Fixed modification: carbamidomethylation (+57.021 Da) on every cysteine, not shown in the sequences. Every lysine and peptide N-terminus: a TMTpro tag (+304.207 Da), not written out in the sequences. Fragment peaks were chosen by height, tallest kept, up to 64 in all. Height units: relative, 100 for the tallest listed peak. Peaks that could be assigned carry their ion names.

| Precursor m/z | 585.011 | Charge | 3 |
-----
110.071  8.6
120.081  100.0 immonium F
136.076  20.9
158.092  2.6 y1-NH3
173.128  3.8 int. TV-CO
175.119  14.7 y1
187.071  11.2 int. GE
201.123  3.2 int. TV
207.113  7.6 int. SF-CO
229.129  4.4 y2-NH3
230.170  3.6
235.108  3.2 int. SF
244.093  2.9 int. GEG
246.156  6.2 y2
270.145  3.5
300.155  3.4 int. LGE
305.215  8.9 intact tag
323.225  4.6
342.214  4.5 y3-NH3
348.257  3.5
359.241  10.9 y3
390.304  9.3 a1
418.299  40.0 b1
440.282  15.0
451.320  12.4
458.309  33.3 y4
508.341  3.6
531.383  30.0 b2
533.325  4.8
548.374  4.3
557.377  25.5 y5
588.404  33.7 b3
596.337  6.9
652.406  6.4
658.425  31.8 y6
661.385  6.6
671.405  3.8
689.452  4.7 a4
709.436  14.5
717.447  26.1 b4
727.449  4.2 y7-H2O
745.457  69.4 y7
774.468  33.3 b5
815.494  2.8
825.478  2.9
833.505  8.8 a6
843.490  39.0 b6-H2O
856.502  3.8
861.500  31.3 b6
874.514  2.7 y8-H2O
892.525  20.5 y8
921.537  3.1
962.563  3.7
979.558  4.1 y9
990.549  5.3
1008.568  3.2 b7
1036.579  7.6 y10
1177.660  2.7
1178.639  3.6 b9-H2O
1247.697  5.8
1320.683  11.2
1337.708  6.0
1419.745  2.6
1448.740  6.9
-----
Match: ILGEGSFSTVVLAR
Confidence: confident, 99%
Matched intensity: 78% | Cleavages seen: 13 of 13 | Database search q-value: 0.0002 | Residues the ladder does not order: none

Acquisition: The sample analysed here came from Rattus norvegicus. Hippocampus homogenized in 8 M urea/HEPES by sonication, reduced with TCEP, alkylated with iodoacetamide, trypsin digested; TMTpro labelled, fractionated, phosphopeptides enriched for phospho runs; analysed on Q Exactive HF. Sample conditions: material: hippocampus; time: aged (70 weeks old at start); tmt mix: ethanol gavage and water gavage rats; fraction: 14. The protease here was trypsin. Tandem mass spectra were obtained on Q Exactive HF.